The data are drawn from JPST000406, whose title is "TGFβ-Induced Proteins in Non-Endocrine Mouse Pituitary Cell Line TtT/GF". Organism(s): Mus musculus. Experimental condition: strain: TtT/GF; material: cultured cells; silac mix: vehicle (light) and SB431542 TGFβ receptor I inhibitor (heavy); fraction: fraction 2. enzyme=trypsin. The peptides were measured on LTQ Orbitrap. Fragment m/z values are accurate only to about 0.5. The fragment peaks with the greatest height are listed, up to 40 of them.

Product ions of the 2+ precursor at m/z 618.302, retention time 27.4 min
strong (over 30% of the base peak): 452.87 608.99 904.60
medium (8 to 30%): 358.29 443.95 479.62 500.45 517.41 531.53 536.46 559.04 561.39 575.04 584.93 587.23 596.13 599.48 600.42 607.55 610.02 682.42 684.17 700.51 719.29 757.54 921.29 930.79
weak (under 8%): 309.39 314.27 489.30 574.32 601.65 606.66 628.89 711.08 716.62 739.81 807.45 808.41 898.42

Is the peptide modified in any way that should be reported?
The answer is yes: a heavy SILAC label on R12.

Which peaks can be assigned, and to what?
- 309.39: y2
- 479.62: y4
- 536.46: y5
- 607.55: y6
- 904.60: y9
- 452.87: y9++
- 517.41: y10++
- 500.45: b5
- 700.51: b7
- 757.54: b8
- 314.27: b3-H2O
- 682.42: b7-H2O
- 608.99: precursor-H2O++

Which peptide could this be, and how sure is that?
DSEPAEAGGIQR[+6.0201]
Confidence: secure, 99%
Runners-up: none close